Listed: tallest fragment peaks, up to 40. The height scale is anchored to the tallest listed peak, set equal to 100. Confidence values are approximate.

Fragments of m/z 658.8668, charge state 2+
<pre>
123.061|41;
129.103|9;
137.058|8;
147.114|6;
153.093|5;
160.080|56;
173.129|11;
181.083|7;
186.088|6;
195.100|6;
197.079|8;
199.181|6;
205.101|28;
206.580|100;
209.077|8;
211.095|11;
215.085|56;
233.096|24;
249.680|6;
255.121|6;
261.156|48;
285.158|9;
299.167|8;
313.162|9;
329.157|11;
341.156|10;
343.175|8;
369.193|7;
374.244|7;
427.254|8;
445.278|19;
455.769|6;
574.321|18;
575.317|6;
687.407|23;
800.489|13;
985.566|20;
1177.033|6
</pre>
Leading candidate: MTVGQLIEAIGGK [firm]
Error: +1.6 ppm | Intensity explained: 46% | Source protein: DNA-directed RNA polymerase subunit beta (PF1564, Q8U0M3) | Protein positions: 917-929 | Observed mass: 1315.719 Da
Matched peaks: 147.114 y1; 261.156 y3; 374.244 y4; 445.278 y5; 574.321 y6; 687.407 y7; 800.489 y8; 985.566 y10; 233.096 b2; 129.103 y1-H2O; 455.769 y9-H2O 2+; 215.085 b2-H2O; 205.101 a2; 186.088 int. GQ; 285.158 int. VGQ; 427.254 int. LIEA

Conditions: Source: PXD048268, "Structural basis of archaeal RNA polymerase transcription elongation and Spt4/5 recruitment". The sample derives from Pyrococcus furiosus. Experimental condition: material: His-tag affinity eluate from cell lysate; genotype: His-tagged rpoD (RNA polymerase subunit D); treatment: pulldown bait: His-tagged RNA polymerase; time: 12 hours growth; medium: half-strength SME with yeast extract, peptone, pyruvate; setting: 95 °C, anaerobic. Digestion enzyme: trypsin. Instrument: Q Exactive HF.